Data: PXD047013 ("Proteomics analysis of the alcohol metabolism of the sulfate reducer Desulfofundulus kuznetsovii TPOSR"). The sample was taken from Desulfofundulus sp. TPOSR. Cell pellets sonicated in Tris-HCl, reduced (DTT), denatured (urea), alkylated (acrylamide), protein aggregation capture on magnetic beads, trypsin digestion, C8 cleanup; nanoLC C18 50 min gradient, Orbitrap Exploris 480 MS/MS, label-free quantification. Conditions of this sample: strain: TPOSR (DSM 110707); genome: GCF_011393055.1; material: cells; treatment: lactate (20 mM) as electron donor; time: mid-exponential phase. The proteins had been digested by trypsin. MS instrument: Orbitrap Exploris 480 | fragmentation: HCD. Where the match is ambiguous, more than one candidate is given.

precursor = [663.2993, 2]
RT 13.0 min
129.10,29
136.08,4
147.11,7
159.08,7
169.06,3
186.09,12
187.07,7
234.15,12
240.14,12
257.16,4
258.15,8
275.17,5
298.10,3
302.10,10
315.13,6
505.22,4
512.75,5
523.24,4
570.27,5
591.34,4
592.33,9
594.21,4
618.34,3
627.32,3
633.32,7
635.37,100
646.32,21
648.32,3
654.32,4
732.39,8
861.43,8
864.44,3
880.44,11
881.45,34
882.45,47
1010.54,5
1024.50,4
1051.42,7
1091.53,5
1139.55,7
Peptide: DADYEVKDDQK
Confidence in the match: confident
Modifications: none
Molecular formula: C55H84N14O24
Monoisotopic mass: 1324.5783 Da
Precursor mass error: +4.3 ppm
Intensity explained: 29%
Cleavage: one end was not made by the enzyme
Fragment ions:
129.10,29 <y1-H2O>
136.08,4 <imm Y>
147.11,7 <y1>
159.08,7 <a2>
169.06,3 <b2-H2O>
186.09,12 <?>
187.07,7 <b2>
234.15,12 <?>
240.14,12 <?>
257.16,4 <y2-H2O>
258.15,8 <y2-NH3>
275.17,5 <y2>
298.10,3 <?>
302.10,10 <b3>
315.13,6 <?>
505.22,4 <?>
512.75,5 <y8++>
523.24,4 <?>
570.27,5 <y9++>
591.34,4 <?>
592.33,9 <?>
594.21,4 <b5>
618.34,3 <?>
627.32,3 <?>
633.32,7 <y5>
635.37,100 <?>
646.32,21 <?>
648.32,3 <?>
654.32,4 <?>
732.39,8 <y6>
861.43,8 <y7>
864.44,3 <?>
880.44,11 <?>
881.45,34 <?>
882.45,47 <?>
1010.54,5 <?>
1024.50,4 <y8>
1051.42,7 <b9>
1091.53,5 <?>
1139.55,7 <?>